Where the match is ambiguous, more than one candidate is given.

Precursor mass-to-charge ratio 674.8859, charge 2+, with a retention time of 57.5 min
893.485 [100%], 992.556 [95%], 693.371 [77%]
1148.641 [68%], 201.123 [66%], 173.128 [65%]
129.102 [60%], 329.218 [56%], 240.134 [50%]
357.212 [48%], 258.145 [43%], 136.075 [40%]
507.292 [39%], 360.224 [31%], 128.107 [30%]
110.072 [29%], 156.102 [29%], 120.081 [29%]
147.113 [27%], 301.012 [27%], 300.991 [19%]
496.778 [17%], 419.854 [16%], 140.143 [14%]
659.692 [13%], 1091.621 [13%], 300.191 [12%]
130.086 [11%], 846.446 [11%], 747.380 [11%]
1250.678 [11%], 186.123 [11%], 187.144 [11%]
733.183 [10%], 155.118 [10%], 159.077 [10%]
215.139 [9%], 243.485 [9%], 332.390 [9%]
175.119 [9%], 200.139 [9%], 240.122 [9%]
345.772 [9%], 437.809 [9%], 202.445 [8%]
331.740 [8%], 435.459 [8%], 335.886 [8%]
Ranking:
1. VTGVVK[Lactyl]WFNVK (0.90)
Modifications: lactylation on K6 | Chemical formula: C65H101N15O16 | Intensity explained: 70% | Bonds covered: 8 of 10 | Observed mass: 1347.757 Da | Order taken from the database: V1-T2, N9-V10
Ions assigned:
| m/z | ion |
|---|---|
| 120.081 | immonium F |
| 129.102 | y(1)-H2O |
| 130.086 | y(1)-NH3 |
| 147.113 | y(1) |
| 159.077 | int. TG |
| 173.128 | a(2) |
| 201.123 | b(2) |
| 240.134 | b(3)-H2O |
| 258.145 | b(3) |
| 300.191 | int. VK[Lactyl] |
| 329.218 | a(4) |
| 357.212 | b(4) |
| 360.224 | y(3) |
| 496.778 | y(7)++ |
| 507.292 | y(4) |
| 693.371 | y(5) |
| 893.485 | y(6) |
| 992.556 | y(7) |
| 1091.621 | y(8) |
| 1148.641 | y(9) |

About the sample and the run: Sampled organism(s): Frankliniella sp. BIOUG14947-G11. Sample conditions: material: whole insect; extract: anti-lactyllysine immunoaffinity enrichment. The enzyme used for digestion was trypsin. MS instrument: Q Exactive HF | fragmentation: HCD.